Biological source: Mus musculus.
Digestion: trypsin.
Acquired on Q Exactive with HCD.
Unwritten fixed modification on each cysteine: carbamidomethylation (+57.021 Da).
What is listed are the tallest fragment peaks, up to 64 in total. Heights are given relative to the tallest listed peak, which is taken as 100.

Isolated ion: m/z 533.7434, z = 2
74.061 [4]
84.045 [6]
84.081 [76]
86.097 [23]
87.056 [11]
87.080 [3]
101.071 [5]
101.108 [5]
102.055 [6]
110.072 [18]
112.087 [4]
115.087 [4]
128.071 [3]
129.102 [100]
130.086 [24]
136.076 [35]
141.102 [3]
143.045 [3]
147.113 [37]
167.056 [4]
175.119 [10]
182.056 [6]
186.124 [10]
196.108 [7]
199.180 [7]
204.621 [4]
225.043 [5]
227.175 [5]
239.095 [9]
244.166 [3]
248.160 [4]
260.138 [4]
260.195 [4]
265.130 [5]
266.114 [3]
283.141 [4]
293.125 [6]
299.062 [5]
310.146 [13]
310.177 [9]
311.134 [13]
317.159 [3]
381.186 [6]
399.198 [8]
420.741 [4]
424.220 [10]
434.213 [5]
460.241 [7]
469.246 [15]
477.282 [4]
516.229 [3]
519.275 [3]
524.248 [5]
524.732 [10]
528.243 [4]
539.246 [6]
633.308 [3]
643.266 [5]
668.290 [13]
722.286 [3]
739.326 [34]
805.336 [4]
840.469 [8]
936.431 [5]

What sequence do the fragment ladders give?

The neutral mass is 1065.472 Da for the 2+ precursor at m/z 533.7434.

y series, C-terminal end first, starting from the mass of water plus a proton (19.018):
y1 147.113: +128.095 = K
y2 310.177: +163.064 = Y
y3 424.220: +114.043 = N
y4 539.246: +115.026 = D
y5 668.290: +129.044 = E
y6 739.326: +71.036 = A
Final y -> MH+: 327.15 = residues left unassigned

b ions read from the N-terminal end; the starting point is a proton (1.007):
b1 143.045: +142.038 = N with the terminal +27.99
b ion 399.198: +256.153 = perhaps K + Q (order unknown)
b ion 528.243: +129.045 = E
b ion 643.266: +115.023 = D
From the last b ion up to MH+ less water: 405.20 = residues left unassigned

Joining the ladders at b 143.045 and y 739.326: 185.12 = perhaps G + K (order unknown)

Result: [+27.9949]-N<185.12>AEDNYK, incomplete where a mass is shown.

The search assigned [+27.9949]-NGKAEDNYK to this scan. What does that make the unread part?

GK accounts for the 185.12 gap (calc. 185.116).
Its calculated mass is 1065.473 Da, and the precursor gives 1065.472.

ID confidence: strong, 85%
Peak annotations: Imm-E-H2O (84.045), Imm-K-NH3 (84.081), Imm-N (87.056), Imm-K (101.108), Imm-E (102.055), y1-H2O (129.102), y1-NH3 (130.086), Imm-Y (136.076), b1 (143.045), y1 (147.113), b2-H2O (182.056), y2 (310.177), b3-NH3 (311.134), b4-H2O (381.186), b4 (399.198), y3 (424.220), y7^2+ (434.213), b5 (528.243), y4 (539.246), b6 (643.266), y5 (668.290), y6 (739.326)